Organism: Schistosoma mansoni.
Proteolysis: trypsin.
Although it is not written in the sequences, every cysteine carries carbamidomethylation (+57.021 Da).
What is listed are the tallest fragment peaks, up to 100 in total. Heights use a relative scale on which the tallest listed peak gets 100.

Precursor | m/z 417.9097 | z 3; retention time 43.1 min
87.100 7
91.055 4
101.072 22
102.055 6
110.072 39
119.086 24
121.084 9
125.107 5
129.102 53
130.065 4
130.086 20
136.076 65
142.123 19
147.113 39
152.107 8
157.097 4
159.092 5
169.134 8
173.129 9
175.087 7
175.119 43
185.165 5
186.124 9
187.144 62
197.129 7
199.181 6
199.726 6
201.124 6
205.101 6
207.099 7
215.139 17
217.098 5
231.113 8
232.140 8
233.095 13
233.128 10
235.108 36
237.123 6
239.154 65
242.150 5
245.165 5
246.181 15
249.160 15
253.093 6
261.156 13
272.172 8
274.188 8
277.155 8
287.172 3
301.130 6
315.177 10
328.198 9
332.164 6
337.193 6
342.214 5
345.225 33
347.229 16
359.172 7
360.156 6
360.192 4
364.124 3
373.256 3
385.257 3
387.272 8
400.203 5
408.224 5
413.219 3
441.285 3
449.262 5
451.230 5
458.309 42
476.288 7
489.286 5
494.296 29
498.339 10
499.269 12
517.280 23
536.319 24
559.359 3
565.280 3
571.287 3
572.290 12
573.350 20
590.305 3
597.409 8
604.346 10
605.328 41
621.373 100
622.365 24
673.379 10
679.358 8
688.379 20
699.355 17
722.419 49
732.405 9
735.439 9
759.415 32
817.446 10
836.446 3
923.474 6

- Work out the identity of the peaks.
  y1 147.113
y2 246.181
y3 347.229
y4 494.296
y6 735.439
b2 186.124
b3 287.172
b5 517.280
y1-H2O 129.102
y1-NH3 130.086
y4-H2O 476.288
y5-H2O 604.346
y5-NH3 605.328
b4-H2O 400.203
b5-H2O 499.269
a5 489.286
immonium Q 101.072

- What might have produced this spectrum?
  GKTMVLQFTVK - 99%
Likely also present: LEDHADWLVR, charge 3, m/z 418.55; its peaks: y1 175.119, y2 274.188, y3 387.272, y4 573.350, y5 688.379, y6 759.415